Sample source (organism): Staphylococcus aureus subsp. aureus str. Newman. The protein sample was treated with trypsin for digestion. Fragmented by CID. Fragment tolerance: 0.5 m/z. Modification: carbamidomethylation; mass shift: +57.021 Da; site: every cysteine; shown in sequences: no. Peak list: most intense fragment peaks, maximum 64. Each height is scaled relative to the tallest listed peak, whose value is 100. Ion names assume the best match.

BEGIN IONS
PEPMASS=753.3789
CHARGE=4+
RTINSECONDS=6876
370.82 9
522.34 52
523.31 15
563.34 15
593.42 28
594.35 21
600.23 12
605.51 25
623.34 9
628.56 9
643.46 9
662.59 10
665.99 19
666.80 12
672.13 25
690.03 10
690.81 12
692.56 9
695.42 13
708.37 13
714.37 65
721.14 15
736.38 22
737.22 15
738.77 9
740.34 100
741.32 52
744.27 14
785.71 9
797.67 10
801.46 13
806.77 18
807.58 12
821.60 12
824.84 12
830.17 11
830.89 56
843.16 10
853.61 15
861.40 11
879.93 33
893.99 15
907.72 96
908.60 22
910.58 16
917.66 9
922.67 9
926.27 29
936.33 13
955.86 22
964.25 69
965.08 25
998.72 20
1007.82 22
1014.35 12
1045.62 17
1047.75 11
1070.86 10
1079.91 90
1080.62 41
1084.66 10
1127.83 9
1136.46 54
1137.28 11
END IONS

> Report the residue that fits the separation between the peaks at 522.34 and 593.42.
A gap of 71.08 fits alanine (A), residue mass 71.04.

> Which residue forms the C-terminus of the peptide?
K, lysine.

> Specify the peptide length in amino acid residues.
Number of residues: 27.

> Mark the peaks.
| m/z | ion |
|---|---|
| 522.34 | y4 |
| 593.42 | y5 +A |
| 740.34 | y6 +F |
| 370.82 | y6++ |
| 853.61 | y7 +I |
| 910.58 | y8 +G |
| 1084.66 | y10 +SS |
| 721.14 | y13++ +NEI |
| 714.37 | b6 |
| 843.16 | b15++ |
| 907.72 | b16++ +E |
| 964.25 | b17++ +I |
| 1007.82 | b18++ +S |
| 1079.91 | b20++ +SG |
| 1136.46 | b21++ +I |
| 830.89 | b23+++ +FA |
| 672.13 | b12++ or b18+++ |
| 523.31 | y4 isotope |
| 741.32 | y6 isotope |

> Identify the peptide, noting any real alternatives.
IVEEKDATQAEKDINEISSGIFAFNNK (99%)

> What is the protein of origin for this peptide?
Bifunctional protein GlmU (glmU, Q99WA4), residues 152 to 178.